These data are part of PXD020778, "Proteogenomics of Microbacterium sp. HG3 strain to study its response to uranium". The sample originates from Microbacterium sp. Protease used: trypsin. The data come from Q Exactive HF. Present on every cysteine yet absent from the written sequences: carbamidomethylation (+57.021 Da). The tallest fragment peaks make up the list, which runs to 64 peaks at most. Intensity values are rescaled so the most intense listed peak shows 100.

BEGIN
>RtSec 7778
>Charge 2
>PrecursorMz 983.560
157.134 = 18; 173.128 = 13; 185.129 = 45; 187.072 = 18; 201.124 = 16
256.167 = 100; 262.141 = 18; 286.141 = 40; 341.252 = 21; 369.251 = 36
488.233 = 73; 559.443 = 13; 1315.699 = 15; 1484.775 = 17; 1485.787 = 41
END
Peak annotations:
256.167 b3
488.233 y4
185.129 b2
286.141 GID internal
369.251 b4
187.072 AD internal
262.141 y2
157.134 a2
1484.775 y14
201.124 TV internal
173.128 TV-CO internal
Possible peptides:
#1 IAALLGIDTVIADVLPEDK: 0.90
Mods: none | Molecular formula: C89H152N20O29 | Monoisotopic mass: 1965.1034 Da | Matched intensity: 81% | Protein match: Heavy metal translocating P-type ATPase (F6W70_17660, A0AAD3X015) | Residues: 707-725 | Residues whose order the peaks leave open: I1-A2, G6-L15, P16-E17, D18-K19